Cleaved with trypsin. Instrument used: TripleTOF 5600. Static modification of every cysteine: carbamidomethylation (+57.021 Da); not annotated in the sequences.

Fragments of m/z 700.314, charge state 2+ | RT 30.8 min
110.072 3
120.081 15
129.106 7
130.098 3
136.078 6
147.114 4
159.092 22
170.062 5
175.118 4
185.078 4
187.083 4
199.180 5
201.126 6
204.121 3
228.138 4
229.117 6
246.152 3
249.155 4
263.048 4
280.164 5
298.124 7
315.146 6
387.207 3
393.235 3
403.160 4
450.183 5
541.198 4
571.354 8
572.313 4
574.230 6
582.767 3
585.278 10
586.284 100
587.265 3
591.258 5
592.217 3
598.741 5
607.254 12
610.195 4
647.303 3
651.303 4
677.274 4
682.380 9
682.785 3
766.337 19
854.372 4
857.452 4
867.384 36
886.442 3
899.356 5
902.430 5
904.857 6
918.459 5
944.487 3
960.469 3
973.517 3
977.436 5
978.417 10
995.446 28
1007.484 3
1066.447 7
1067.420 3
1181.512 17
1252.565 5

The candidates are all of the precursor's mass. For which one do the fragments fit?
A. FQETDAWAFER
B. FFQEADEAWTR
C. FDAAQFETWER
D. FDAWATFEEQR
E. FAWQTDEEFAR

The answer is E.

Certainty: firm, 99%
Peak annotations:
* 120.081 = immonium F
* 159.092 = immonium W
* 175.118 = y1+
* 246.152 = y2+
* 591.258 = y9++
* 651.303 = y5+
* 766.337 = y6+
* 867.384 = y7+
* 977.436 = y8-H2O+
* 978.417 = y8-NH3+
* 995.446 = y8+
* 1181.512 = y9+
* 1252.565 = y10+